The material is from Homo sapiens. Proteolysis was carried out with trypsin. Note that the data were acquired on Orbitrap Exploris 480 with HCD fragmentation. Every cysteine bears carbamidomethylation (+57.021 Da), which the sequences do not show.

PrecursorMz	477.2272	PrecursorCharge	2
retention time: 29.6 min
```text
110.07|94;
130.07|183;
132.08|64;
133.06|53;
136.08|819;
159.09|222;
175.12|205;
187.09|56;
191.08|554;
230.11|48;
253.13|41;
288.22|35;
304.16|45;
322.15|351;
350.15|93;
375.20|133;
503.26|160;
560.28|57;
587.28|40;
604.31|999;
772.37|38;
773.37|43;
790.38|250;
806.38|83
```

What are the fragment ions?
175.12 = y1 +R; 304.16 = y2 +E; 375.20 = y3 +A; 503.26 = y4 +Q; 604.31 = y5 +T; 790.38 = y6 +W; 350.15 = b2 +YW; 587.28 = y5-NH3; 322.15 = a2; 230.11 = int(TQ); 136.08 = Y immonium; 159.09 = W immonium

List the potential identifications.
YWTQAER (99%)